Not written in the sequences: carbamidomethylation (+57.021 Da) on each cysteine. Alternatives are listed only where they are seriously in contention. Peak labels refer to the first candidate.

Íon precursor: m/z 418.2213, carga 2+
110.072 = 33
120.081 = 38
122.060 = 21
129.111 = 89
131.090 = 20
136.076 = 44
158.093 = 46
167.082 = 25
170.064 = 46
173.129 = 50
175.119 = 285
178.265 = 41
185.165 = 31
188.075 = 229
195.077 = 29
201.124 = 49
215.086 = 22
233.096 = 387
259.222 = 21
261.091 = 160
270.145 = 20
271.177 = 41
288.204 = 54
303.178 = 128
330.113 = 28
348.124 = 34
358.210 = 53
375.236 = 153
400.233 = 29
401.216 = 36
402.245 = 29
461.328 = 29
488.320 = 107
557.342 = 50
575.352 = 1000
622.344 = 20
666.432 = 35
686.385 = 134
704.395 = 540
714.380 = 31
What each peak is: 158.093: y1-NH3 | 173.129: internal SL-CO | 175.119: y1 | 201.124: internal SL | 233.096: a2 | 261.091: b2 | 271.177: y2-NH3 | 288.204: y2 | 330.113: b3-H2O | 348.124: b3 | 358.210: y3-NH3 | 375.236: y3 | 488.320: y4 | 557.342: y5-H2O | 575.352: y5 | 686.385: y6-H2O | 704.395: y6
Top hit: MESLSLR [firm, 99%]
Mods: none
Monoisotopic mass: 834.4269 Da
Matched intensity: 75%
Bond coverage: 6 of 6
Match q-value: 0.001
Protein match: Protein-L-isoaspartate O-methyltransferase (pcm2, Q2K965)
Residues: 122-128
Species: Rhizobium etli

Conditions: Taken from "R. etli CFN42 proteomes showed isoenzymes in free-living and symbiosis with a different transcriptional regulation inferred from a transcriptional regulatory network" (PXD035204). Sample: Rhizobium etli CFN 42. Experimental condition: strain: CFN42; material: free-living cells; setting: free-living culture; time: 6 h growth; medium: minimal medium with ammonium chloride and succinate. Digestion: trypsin. The measurements used LTQ as the mass spectrometer and HCD for fragmentation.